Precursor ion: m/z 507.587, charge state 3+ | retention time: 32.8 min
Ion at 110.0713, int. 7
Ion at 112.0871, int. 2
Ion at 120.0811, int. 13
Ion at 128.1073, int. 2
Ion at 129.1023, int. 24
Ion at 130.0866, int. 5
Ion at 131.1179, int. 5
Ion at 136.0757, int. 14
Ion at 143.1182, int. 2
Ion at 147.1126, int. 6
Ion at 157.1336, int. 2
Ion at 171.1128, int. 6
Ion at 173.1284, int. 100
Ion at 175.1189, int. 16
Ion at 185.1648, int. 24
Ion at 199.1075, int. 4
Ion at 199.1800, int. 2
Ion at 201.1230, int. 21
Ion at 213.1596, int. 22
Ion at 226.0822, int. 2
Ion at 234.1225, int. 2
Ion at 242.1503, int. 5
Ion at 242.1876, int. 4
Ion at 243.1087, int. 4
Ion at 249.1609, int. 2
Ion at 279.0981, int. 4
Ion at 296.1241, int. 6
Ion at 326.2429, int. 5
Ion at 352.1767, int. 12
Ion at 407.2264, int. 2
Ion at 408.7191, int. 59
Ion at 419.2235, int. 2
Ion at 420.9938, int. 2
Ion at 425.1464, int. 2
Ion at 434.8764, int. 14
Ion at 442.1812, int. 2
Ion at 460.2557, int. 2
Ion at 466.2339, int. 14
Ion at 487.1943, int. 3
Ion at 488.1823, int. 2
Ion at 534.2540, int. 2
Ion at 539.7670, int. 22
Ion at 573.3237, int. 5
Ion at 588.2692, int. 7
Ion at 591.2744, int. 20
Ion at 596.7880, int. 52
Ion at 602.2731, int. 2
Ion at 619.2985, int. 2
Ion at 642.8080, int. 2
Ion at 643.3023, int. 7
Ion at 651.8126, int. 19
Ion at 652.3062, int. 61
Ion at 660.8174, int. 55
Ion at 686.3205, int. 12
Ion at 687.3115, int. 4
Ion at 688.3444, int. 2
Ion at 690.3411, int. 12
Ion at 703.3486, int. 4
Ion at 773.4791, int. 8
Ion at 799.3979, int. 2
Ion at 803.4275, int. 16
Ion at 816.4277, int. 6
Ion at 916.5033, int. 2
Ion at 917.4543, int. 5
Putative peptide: SLQNFDIGGERER
Chance of being right: 99%
Cleavages seen: 7 of 12
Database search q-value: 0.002
Order not fixed by the main ion series: S1-L2, G8-E12
Marked peaks: 175.1189 y1, 703.3486 y6, 352.1767 y6^2, 816.4277 y7, 408.7191 y7^2, 466.2339 y8^2, 539.7670 y9^2, 596.7880 y10^2, 660.8174 y11^2, 201.1230 b2, 686.3205 y6-NH3, 799.3979 y7-NH3, 588.2692 y10-NH3^2, 651.8126 y11-H2O^2, 652.3062 y11-NH3^2, 687.3115 b6-H2O, 173.1284 a2, 143.1182 internal IG-CO, 171.1128 internal IG, 242.1503 internal LQ, 243.1087 internal QN, 112.0871 imm(R-NH3), 120.0811 imm(F)

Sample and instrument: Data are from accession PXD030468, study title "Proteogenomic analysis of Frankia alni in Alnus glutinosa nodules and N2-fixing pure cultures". Sample details: organism: Frankia alni; strain: ACN14a. Protease for the digest: trypsin. Note that the instrument was Q Exactive HF.